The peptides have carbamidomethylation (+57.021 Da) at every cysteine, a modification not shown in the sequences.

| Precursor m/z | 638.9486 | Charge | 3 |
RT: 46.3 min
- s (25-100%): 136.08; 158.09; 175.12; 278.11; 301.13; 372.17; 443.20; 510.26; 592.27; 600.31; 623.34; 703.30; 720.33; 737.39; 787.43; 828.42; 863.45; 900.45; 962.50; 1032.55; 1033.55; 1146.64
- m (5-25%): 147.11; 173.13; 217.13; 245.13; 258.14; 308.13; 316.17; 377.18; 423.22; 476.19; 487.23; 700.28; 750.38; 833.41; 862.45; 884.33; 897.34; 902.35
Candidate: NAPFACYEEIQSQSDR
Probability correct: 90%
Modifications: only the fixed ones; Formula: C80H119N23O30S; Calculated mass: 1913.8214 Da; Mass error: +1.3 ppm; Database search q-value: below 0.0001; Source protein: ADAM metallopeptidase domain 32 (ADAM32, A0AC11CEP7); Protein positions: 514-529; Observed mass: 1913.824 Da; Order not fixed by the main ion series: N1-E9, S12-Q13, S14-D15
Explained peaks:
175.12	y1
377.18	y3
592.27	y5
720.33	y6
833.41	y7
487.23	y4-H2O
703.30	y6-NH3
158.09	a2
316.17	internal APF
476.19	internal PFAC
136.08	imm(Y)
Likely co-fragmented peptide: YHAAPCNSIYNISFEK (3+), giving y1 147.11, b2 301.13, b3 372.17, y3 423.22, b4 443.20, y4 510.26, y5 623.34, b6 700.28, y6 737.39, y7 900.45

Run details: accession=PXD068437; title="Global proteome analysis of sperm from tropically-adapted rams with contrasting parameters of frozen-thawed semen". This sample is of Ovis aries origin. Experimental condition: strain: hair sheep. Digest: trypsin. Data acquired on Q Exactive Plus.